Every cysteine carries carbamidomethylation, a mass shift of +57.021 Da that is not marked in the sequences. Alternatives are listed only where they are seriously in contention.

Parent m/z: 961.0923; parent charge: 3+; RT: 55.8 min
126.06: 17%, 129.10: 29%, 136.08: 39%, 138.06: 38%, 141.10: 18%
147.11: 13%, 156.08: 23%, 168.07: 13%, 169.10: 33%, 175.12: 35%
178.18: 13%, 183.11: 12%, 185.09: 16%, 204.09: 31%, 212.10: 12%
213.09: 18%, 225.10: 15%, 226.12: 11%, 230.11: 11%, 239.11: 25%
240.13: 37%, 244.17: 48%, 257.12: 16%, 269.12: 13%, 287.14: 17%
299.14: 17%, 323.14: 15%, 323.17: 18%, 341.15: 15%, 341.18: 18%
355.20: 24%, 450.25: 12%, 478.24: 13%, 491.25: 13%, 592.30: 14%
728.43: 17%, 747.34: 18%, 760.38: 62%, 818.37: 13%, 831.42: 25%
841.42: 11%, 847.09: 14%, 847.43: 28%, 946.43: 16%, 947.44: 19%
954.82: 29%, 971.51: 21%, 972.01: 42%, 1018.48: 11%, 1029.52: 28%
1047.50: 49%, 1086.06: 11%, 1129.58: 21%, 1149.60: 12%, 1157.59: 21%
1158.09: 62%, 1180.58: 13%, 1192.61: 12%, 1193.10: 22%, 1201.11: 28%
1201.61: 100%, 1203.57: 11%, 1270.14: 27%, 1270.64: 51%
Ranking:
1. ATNLAGETESVSDCADNVSEAPATSEQK (highly likely)
Modifications: only the fixed ones
Molecular formula: C114H185N33O52S
Monoisotopic mass: 2880.2567 Da
Error: -0.6 ppm
Intensity explained: 16%
Bonds covered: 7 of 27
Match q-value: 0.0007
Species: Mus musculus
Interpreted peaks:
126.06: 17% = none, 129.10: 29% = y1-18, 136.08: 39% = none, 138.06: 38% = none, 141.10: 18% = none
147.11: 13% = y1, 156.08: 23% = none, 168.07: 13% = none, 169.10: 33% = none, 175.12: 35% = none
178.18: 13% = none, 183.11: 12% = none, 185.09: 16% = none, 204.09: 31% = none, 212.10: 12% = none
213.09: 18% = none, 225.10: 15% = none, 226.12: 11% = none, 230.11: 11% = none, 239.11: 25% = none
240.13: 37% = none, 244.17: 48% = none, 257.12: 16% = none, 269.12: 13% = b3-18, 287.14: 17% = b3
299.14: 17% = none, 323.14: 15% = none, 323.17: 18% = none, 341.15: 15% = none, 341.18: 18% = none
355.20: 24% = none, 450.25: 12% = none, 478.24: 13% = none, 491.25: 13% = y4, 592.30: 14% = y5
728.43: 17% = none, 747.34: 18% = none, 760.38: 62% = y7, 818.37: 13% = none, 831.42: 25% = y8
841.42: 11% = none, 847.09: 14% = none, 847.43: 28% = none, 946.43: 16% = none, 947.44: 19% = none
954.82: 29% = none, 971.51: 21% = none, 972.01: 42% = none, 1018.48: 11% = none, 1029.52: 28% = none
1047.50: 49% = y10, 1086.06: 11% = none, 1129.58: 21% = none, 1149.60: 12% = none, 1157.59: 21% = none
1158.09: 62% = none, 1180.58: 13% = none, 1192.61: 12% = none, 1193.10: 22% = none, 1201.11: 28% = none
1201.61: 100% = none, 1203.57: 11% = none, 1270.14: 27% = none, 1270.64: 51% = none

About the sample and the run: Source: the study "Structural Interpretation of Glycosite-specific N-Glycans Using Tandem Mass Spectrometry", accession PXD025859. Sample details: organism: Mus musculus; material: brain; treatment: hexosaminidase. enzyme=trypsin. How were the spectra acquired? On Orbitrap Fusion Lumos, using HCD.